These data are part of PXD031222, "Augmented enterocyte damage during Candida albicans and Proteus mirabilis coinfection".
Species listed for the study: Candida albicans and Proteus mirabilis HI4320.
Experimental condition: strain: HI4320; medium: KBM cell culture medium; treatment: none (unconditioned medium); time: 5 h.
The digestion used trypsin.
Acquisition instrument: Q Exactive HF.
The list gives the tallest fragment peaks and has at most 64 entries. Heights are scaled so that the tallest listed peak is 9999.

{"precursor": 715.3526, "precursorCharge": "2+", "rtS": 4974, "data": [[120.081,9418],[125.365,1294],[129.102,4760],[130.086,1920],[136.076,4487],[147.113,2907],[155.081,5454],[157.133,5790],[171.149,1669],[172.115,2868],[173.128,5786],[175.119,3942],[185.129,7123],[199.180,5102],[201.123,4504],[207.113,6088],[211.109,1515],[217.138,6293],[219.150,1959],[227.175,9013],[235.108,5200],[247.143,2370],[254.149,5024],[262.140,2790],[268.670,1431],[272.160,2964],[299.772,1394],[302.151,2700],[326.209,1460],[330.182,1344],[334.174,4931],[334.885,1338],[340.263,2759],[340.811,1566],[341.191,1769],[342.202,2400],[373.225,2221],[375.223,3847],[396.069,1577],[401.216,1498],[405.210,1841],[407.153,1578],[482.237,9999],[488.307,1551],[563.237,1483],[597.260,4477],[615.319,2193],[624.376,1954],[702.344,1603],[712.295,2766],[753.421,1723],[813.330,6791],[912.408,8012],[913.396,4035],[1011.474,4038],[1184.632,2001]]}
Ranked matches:
#1 ALSFVVTDDGYSR | high, 99%
Molecular formula: C63H96N16O22; Intensity explained: 41%; Backbone bonds with an ion: 9 of 12; From protein: Metal resistance protein (PMI0439, B4EV20); Position in protein: 244-256; Species: Proteus mirabilis; Residues the ladder does not order: A1-L2, G10-S12
Labelled peaks: 175.119 y1 | 482.237 y4 | 597.260 y5 | 712.295 y6 | 813.330 y7 | 912.408 y8 | 1011.474 y9 | 185.129 b2 | 272.160 b3 | 254.149 b3-H2O | 401.216 b4-H2O | 157.133 a2 | 334.174 int. SFV | 120.081 imm(F) | 136.076 imm(Y)